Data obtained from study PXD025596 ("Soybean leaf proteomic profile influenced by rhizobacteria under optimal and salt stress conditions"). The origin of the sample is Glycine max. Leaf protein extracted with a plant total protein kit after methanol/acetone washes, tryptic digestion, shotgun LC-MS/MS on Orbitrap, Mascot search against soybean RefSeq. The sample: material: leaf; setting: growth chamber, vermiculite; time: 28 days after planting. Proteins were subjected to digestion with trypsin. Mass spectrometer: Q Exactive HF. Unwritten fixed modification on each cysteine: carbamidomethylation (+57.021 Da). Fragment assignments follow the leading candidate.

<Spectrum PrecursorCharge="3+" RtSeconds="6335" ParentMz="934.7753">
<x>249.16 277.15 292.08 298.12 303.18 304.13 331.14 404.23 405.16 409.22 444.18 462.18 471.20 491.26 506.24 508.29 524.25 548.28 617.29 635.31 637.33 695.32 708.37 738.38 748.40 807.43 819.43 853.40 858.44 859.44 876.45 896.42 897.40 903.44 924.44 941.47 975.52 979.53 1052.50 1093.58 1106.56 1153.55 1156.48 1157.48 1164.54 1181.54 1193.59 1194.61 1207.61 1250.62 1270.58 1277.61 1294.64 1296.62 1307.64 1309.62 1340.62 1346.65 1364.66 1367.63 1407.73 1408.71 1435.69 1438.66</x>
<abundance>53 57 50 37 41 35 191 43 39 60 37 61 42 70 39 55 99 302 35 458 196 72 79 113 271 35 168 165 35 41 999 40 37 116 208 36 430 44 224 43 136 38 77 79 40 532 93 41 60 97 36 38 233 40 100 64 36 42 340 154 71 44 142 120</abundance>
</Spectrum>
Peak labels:
  876.45 y9+
  1181.54 b11+
  635.31 y6+
  975.52 y10+
  1364.66 y15+
  548.28 y5+
  748.40 y7+
  1052.50 b10+
  924.44 b9+
  637.33 b6+
  819.43 y8+
  853.40 b8+
  1367.63 b12+
  1435.69 y16+
  1106.56 y11+
  1438.66 b13+
  738.38 b7+
  1307.64 y14+
  524.25 b5+
  1250.62 y13+
  1193.59 y12+
  491.26 y4+
  409.22 internal AVTH
  404.23 y3+
  1346.65 y15-H2O+
  303.18 y2+
  506.24 b5-H2O+
  1153.55 a11+
  858.44 y9-H2O+
Leading candidate: DAVTHLTDAQEWAGGGSMVGALSGSTQR
Estimated probability: 50%
Could also be: DAVTHLTDAQEWAGGGSMVGAISGSTQR (confidence 50%)
I/L variants: identical fragment masses.